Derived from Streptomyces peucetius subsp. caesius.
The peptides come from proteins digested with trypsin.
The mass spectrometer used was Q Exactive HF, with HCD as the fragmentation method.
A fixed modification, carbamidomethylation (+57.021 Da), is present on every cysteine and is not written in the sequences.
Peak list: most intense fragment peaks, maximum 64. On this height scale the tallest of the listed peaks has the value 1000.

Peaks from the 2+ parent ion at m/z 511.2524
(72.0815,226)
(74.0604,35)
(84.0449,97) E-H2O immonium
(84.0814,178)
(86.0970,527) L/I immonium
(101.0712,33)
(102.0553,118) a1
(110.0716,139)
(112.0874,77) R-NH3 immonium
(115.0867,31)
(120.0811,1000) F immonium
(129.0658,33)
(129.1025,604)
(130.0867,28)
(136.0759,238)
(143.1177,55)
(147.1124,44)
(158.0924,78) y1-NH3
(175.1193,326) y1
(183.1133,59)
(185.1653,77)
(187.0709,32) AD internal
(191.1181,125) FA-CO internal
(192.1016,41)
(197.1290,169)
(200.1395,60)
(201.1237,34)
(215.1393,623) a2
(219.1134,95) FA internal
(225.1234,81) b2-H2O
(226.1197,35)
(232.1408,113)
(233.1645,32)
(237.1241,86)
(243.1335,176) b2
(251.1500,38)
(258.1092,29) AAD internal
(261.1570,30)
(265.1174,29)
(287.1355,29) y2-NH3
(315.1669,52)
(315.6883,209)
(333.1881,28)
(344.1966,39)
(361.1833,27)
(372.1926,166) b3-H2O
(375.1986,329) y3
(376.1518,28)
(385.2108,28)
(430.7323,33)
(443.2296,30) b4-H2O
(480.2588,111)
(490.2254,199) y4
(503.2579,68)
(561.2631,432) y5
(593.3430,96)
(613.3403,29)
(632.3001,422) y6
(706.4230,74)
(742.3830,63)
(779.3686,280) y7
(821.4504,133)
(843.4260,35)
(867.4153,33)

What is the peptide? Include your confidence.
ELFAADAER
Posterior probability: 99%
Looks chimeric with: AKDLIFTGR [z=2] - 200.1395 -> b2, 232.1408 -> y2, 315.1669 -> b3, 333.1881 -> y3, 480.2588 -> y4, 593.3430 -> y5, 706.4230 -> y6, 821.4504 -> y7